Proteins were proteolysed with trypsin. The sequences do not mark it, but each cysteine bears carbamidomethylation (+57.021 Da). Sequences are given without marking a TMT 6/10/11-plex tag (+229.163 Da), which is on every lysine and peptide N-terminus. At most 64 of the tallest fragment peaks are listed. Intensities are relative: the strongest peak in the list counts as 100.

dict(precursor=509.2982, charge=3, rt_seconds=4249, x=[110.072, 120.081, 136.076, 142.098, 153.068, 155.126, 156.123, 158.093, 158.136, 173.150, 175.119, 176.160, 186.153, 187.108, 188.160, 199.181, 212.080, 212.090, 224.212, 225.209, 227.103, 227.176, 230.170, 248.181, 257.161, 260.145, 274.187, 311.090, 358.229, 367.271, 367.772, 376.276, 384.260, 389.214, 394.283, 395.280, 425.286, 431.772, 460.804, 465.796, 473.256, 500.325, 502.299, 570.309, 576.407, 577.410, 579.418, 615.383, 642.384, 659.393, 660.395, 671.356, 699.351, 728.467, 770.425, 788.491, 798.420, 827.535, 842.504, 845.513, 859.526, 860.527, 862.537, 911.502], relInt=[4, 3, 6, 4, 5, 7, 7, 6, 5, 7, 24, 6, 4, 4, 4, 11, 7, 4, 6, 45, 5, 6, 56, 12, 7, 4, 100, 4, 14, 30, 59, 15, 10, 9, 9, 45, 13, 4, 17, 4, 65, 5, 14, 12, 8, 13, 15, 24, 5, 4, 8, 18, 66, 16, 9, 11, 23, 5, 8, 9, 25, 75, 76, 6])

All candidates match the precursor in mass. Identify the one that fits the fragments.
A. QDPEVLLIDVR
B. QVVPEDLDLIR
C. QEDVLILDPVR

The answer is A. Looking at matched b and y ions, we get 13 for A, 2 for B and 3 for C.

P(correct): 99%
Peaks accounted for: y1-NH3 at 158.093, y1 at 175.119, cleaved tag at 230.170, y2-NH3 at 257.161, y2 at 274.187, b1 at 358.229, y3 at 389.214, b2 at 473.256, y4 at 502.299, b3 at 570.309, y5 at 615.383, a4 at 671.356, b4 at 699.351, y6 at 728.467, a5 at 770.425, b5 at 798.420, y7 at 827.535, b6 at 911.502